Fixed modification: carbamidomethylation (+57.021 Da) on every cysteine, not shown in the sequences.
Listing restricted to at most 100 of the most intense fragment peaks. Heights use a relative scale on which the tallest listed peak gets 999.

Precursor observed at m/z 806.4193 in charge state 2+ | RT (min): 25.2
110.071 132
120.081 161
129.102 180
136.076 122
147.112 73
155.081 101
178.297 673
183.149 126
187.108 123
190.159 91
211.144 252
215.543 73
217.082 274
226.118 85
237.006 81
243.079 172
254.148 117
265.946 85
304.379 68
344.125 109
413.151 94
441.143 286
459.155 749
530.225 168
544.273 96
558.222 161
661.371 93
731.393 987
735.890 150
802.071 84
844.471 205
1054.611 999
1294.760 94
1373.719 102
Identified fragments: 147.112 y1 +K | 731.393 y7 | 844.471 y8 +I | 1054.611 y10 +PL | 243.079 b2 +[Gln->pyro-Glu]-QM | 344.125 b3 +T | 459.155 b4 +D | 558.222 b5 +V | 129.102 y1-H2O | 441.143 b4-H2O | 530.225 a5 | 183.149 internal PL-CO | 211.144 internal PL | 217.082 internal TD
Leading candidate: [Gln->pyro-Glu]-QMTDVPLIPASDTLK - 99%
Modifications: cyclisation to pyroglutamate on the N-terminus
Theoretical neutral mass: 1610.8226 Da
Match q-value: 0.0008
Observed mass: 1610.824 Da

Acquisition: Species sampled: Xenopus laevis. Sample details: material: egg extract replicating chromatin; fraction: band 07. Digestion enzyme: trypsin. Instrument for these spectra: Orbitrap Fusion Lumos.